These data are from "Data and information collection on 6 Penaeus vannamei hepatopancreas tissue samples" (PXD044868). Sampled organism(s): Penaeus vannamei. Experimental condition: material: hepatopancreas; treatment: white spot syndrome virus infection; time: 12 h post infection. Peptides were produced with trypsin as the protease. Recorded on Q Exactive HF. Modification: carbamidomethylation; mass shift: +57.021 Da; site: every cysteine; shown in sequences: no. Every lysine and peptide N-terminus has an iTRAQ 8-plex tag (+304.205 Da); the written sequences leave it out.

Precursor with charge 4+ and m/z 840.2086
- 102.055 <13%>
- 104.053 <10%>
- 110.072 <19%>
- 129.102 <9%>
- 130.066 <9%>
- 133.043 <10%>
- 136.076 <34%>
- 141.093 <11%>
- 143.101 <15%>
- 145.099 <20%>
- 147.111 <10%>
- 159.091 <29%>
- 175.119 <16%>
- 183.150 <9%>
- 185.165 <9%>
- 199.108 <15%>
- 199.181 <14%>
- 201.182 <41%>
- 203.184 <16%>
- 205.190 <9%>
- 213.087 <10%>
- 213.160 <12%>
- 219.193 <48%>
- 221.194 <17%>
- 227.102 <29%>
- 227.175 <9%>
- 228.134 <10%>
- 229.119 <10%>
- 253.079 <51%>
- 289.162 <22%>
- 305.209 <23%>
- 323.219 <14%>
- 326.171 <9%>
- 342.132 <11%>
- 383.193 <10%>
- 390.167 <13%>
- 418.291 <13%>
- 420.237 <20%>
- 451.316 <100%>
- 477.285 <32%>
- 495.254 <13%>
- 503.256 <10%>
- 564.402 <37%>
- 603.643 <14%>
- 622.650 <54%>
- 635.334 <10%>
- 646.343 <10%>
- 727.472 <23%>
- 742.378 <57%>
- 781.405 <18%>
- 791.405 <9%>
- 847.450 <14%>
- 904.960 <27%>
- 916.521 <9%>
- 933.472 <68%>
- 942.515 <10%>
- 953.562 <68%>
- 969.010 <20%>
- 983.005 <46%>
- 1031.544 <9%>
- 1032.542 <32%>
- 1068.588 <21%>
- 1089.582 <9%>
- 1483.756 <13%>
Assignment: DFVDHITHVDPIDGVVLIDPEYLK
Certainty: very high
Chemical formula: C141[13C]14H241N35[15N]2O45 | Bonds covered: 15 of 23 | Protein match: Beta-arrestin-1 (C7M84_004168, A0A3R7QT65) | Taxon: Penaeus vannamei | Order not fixed by the main ion series: F2-D4, H5-I6, T7-H8, V9-D10, P11-I12, P20-E21
Peak annotations:
m/z 102.055: immonium E
m/z 110.072: immonium H
m/z 136.076: immonium Y
m/z 185.165: internal-VL-CO
m/z 199.108: internal-PE-CO
m/z 199.181: internal-LI-CO
m/z 213.087: internal-DP
m/z 213.160: internal-VL
m/z 227.102: internal-PE
m/z 227.175: internal-LI
m/z 229.119: internal-ID
m/z 326.171: internal-DPI
m/z 342.132: internal-DPE
m/z 383.193: internal-PIDG
m/z 390.167: internal-PEY
m/z 420.237: b1
m/z 451.316: y1
m/z 477.285: y5(2+)
m/z 495.254: b10(3+)
m/z 564.402: y2
m/z 603.643: b13(3+)
m/z 622.650: b14(3+)
m/z 635.334: b8(2+)
m/z 727.472: y3
m/z 742.378: b10(2+)
m/z 781.405: b4
m/z 847.450: b12(2+)
m/z 904.960: b13(2+)
m/z 933.472: b14(2+)
m/z 953.562: y5
m/z 983.005: b15(2+)
m/z 1031.544: b6
m/z 1032.542: b16(2+)
m/z 1068.588: y6
m/z 1483.756: b10